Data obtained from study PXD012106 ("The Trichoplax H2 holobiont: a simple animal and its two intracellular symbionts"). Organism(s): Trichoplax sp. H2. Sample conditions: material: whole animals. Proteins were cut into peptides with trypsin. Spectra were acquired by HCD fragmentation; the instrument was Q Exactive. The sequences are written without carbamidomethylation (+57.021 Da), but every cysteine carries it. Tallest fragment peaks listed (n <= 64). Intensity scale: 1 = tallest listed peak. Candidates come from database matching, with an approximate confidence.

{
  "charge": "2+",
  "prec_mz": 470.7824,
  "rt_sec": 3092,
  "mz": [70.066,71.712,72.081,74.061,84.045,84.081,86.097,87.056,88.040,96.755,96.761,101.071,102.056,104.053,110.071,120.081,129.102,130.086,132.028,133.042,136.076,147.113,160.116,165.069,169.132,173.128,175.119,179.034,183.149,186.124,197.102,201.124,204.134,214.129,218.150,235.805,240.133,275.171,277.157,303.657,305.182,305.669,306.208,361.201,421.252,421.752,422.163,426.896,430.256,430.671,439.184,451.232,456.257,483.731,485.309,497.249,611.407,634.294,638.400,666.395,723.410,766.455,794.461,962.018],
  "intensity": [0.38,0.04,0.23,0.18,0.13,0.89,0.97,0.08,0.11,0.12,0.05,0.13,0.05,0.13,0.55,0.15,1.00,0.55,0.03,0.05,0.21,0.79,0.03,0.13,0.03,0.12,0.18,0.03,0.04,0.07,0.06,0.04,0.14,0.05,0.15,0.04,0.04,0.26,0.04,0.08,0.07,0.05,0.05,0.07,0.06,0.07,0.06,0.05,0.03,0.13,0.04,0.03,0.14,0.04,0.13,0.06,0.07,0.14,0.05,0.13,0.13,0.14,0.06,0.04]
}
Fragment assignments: 129.102 -> y1-H2O; 86.097 -> immonium L/I; 84.081 -> immonium K-NH3; 147.113 -> y1; 130.086 -> y1-NH3; 70.066 -> immonium P; 275.171 -> y3; 218.150 -> y2; 456.257 -> b4; 766.455 -> a8; 723.410 -> b7; 485.309 -> y5; 84.045 -> immonium E-H2O; 666.395 -> b6; 197.102 -> b2-NH3; 794.461 -> b8; 102.056 -> immonium E; 638.400 -> a6; 214.129 -> b2; 201.124 -> y2-NH3; 277.157 -> b5 2+
Match: GRLEPIGAK - confident
Mods: none
Bonds covered: 6 of 8
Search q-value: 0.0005
Protein match: Integrin alpha-2 domain-containing protein (TRIADDRAFT_54908, B3RTB9)
Neutral mass: 939.550 Da
Residues the ladder does not order: G1-R2, L3-E4